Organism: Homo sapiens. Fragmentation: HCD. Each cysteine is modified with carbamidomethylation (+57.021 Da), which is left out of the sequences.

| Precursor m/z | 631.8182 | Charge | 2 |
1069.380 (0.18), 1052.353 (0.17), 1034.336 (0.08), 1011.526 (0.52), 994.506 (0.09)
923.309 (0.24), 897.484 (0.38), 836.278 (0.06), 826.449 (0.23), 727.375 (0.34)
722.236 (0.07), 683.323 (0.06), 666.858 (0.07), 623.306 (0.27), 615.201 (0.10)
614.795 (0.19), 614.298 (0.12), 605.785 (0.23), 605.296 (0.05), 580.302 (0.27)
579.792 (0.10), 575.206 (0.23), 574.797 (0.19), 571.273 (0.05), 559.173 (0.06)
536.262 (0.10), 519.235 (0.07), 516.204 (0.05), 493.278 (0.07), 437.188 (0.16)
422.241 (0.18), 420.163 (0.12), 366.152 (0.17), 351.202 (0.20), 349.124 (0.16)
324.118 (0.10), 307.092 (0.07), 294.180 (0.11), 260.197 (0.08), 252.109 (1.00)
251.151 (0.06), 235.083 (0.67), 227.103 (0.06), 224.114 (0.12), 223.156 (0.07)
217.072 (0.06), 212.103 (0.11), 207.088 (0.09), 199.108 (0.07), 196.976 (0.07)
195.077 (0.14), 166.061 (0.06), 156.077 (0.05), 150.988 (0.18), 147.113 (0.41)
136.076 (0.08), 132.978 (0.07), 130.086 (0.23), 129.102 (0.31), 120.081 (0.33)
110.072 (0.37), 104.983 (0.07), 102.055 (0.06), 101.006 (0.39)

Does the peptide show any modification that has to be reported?
No.

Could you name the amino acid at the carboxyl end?
That is lysine (K).

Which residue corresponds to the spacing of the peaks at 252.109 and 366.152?
Observed 114.043, residue mass 114.043, matched to asparagine (N).

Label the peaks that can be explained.
147.113 = y1 +K; 294.180 = y2 +F; 351.202 = y3 +G; 422.241 = y4 +A; 493.278 = y5 +A; 580.302 = y6 +S; 727.375 = y7 +F; 826.449 = y8 +V; 897.484 = y9 +A; 1011.526 = y10 +N; 574.797 = y11++ +H; 252.109 = b2 +NH; 366.152 = b3 +N; 437.188 = b4 +A; 536.262 = b5 +V; 683.323 = b6 +F; 129.102 = y1-H2O; 130.086 = y1-NH3; 994.506 = y10-NH3; 235.083 = b2-NH3; 349.124 = b3-NH3; 420.163 = b4-NH3; 519.235 = b5-NH3; 224.114 = a2; 623.306 = p-NH3++; 110.072 = imm(H); 120.081 = imm(F)

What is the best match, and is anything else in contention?
  NHNAVFSAAGFK	confident